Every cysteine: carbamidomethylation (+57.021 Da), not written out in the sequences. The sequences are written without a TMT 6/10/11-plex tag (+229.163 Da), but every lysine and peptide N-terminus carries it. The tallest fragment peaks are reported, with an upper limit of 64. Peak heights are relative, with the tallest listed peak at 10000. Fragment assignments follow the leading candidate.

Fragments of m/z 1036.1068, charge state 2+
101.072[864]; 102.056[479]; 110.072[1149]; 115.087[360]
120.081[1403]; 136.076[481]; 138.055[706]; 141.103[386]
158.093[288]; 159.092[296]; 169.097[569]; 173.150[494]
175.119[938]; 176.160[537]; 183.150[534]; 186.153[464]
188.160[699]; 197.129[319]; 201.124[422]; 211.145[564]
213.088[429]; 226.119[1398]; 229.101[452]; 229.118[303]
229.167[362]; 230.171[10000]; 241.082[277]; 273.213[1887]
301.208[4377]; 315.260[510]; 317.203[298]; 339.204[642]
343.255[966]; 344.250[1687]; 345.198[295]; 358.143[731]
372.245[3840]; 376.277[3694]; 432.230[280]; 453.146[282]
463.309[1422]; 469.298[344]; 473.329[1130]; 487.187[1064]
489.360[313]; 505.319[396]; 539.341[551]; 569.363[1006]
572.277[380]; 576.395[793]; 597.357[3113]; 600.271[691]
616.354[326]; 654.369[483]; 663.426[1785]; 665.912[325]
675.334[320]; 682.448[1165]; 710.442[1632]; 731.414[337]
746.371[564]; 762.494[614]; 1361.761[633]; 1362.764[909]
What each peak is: y1 +K = 376.28, y2 +S = 463.31, y3 +L = 576.40, y4 +S = 663.43, y5 +V = 762.49, y10 = 1361.76, b1 +A = 301.21, b2 +A = 372.25, b3 +P = 469.30, b4 +Q = 597.36, b5 +L = 710.44, a1 = 273.21, a2 = 344.25, a4 = 569.36, a5 = 682.45, PQL internal = 339.20, PME internal = 358.14, PMEE internal = 487.19, PMEEL internal = 600.27, Imm-Q = 101.07, Imm-E = 102.06, cleaved tag = 230.17, y10 iso1 = 1362.76
Interpretation: AAPQLPMEELVSLSK, 0.99
Molecular formula: C87[13C]8H161N19[15N]2O27S | Mass error: +9.2 ppm | Explained intensity: 67% | Bonds covered: 10 of 14 | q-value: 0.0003 | Protein: Afamin (Afm, O89020) | Residues whose order the peaks leave open: P6-L10

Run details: The sample derives from Mus musculus. Conditions of this sample: material: skeletal muscle. Cleaved with trypsin. Tandem mass spectra were obtained on Q Exactive HF.